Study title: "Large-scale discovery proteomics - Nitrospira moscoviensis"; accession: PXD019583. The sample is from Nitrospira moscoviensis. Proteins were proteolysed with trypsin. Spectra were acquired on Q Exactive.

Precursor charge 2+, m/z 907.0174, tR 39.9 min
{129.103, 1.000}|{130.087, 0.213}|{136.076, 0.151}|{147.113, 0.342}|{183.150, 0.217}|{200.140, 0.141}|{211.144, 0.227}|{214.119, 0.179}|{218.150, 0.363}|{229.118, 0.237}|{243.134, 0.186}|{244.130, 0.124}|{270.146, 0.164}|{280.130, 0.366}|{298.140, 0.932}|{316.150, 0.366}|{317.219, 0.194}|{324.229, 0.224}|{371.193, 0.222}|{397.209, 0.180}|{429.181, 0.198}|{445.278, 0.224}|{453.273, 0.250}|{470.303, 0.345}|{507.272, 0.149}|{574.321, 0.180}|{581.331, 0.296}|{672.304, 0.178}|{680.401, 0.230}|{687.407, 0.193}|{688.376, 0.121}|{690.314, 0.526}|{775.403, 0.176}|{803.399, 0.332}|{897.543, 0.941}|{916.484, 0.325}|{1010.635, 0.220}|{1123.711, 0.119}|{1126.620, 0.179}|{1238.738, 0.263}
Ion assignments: y1-H2O = 129.103 | y8 = 897.543 | b3-H2O = 298.140 | b6 = 690.314 | b3 = 316.150 | y2 = 218.150 | y1 = 147.113 | b7 = 803.399 | b8 = 916.484 | int(PILEQ) = 581.331 | y11 = 1238.738 | int(PILE) = 453.273 | b2 = 229.118 | int(PILEQV) = 680.401 | int(LP) = 211.144 | y4 = 445.278 | int(LLP) = 324.229 | int(LEQ) = 371.193 | y9 = 1010.635 | int(LP-CO) = 183.150 | y1-NH3 = 130.087 | b4-H2O = 429.181 | y3 = 317.219 | y6 = 687.407 | int(LE) = 243.134 | y5 = 574.321 | b10 = 1126.620 | b6-H2O = 672.304 | a7 = 775.403 | b9++ = 507.272 | y2-H2O = 200.140 | int(KD) = 244.130 | y10 = 1123.711
Proposed peptides:
* [Formyl]-ISSMKDLLPILEQVAK (0.90)
Monoisotopic mass: 1812.0067 Da | Precursor error: +7.5 ppm | Matched intensity: 87% | Backbone bonds with an ion: 13 of 15 | Source protein: Chaperonin GroEL (groEL, A0A0K2G9S5)